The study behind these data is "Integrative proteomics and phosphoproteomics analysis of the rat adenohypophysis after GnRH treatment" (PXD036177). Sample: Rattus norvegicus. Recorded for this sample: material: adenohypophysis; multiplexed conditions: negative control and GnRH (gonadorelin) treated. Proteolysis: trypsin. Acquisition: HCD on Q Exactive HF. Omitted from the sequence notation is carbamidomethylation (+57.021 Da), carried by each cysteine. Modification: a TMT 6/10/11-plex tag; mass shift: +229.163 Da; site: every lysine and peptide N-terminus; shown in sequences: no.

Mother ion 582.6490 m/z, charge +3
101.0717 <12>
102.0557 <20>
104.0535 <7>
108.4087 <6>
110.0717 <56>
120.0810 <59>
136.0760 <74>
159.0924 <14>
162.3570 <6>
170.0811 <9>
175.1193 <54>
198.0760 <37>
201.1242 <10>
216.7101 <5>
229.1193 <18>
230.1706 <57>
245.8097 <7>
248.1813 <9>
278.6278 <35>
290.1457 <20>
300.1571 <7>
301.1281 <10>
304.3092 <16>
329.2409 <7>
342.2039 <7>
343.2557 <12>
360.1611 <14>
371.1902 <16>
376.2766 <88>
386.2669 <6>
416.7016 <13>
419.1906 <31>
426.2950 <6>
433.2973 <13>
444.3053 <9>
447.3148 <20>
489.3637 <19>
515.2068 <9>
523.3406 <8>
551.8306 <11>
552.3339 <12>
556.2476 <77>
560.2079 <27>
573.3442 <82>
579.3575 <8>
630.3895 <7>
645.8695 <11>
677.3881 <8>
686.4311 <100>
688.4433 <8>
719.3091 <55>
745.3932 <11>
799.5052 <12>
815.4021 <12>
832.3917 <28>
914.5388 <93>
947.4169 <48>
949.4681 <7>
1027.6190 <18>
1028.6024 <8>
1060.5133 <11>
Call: LTELLDLYHEDR, 99%
Molecular formula: C75[13C]4H125N18[15N]O25 | Calculated mass: 1744.9199 Da | Precursor mass error: +3.0 ppm | Explained intensity: 65% | Cleavages seen: 11 of 11 | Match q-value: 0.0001 | Neutral mass: 1744.925 Da
Annotated peaks: 175.1193 (y1), 290.1457 (y2), 419.1906 (y3), 556.2476 (y4), 278.6278 (y4++), 719.3091 (y5), 360.1611 (y5++), 832.3917 (y6), 416.7016 (y6++), 947.4169 (y7), 1060.5133 (y8), 343.2557 (b1), 444.3053 (b2), 573.3442 (b3), 686.4311 (b4), 799.5052 (b5), 914.5388 (b6), 1027.6190 (b7), 426.2950 (b2-H2O), 201.1242 (internal LD-CO), 229.1193 (internal LD), 301.1281 (internal YH), 342.2039 (internal LLD), 102.0557 (immonium E), 110.0717 (immonium H), 136.0760 (immonium Y), 230.1706 (intact tag)